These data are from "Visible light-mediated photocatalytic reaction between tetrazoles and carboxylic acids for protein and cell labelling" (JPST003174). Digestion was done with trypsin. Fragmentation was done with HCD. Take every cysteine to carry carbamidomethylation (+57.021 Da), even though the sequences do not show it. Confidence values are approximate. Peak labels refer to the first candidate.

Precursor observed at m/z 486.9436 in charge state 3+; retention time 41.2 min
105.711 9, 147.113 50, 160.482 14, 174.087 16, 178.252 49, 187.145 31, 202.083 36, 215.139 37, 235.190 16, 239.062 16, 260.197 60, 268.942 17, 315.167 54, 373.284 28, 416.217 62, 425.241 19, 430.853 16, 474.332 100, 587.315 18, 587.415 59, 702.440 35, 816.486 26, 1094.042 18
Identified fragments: 147.11: y1 +K, 260.20: y2 +L, 373.28: y3 +L, 187.15: y3++, 474.33: y4 +T, 587.42: y5 +I, 702.44: y6 +D, 816.49: y7 +N, 202.08: b2 +NS, 315.17: b3 +L, 416.22: b4 +T, 174.09: a2, 215.14: int(LT)
First choice: NSLTINNDITLLK (confident)
Modifications: none; Chemical formula: C63H111N17O22; Calculated monoisotopic mass: 1457.8090 Da; Mass error: +0.0 ppm; Explained intensity: 76%; Backbone bonds with an ion: 10 of 12; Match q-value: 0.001; Observed mass: 1457.809 Da; Cleavage: one end was not made by the enzyme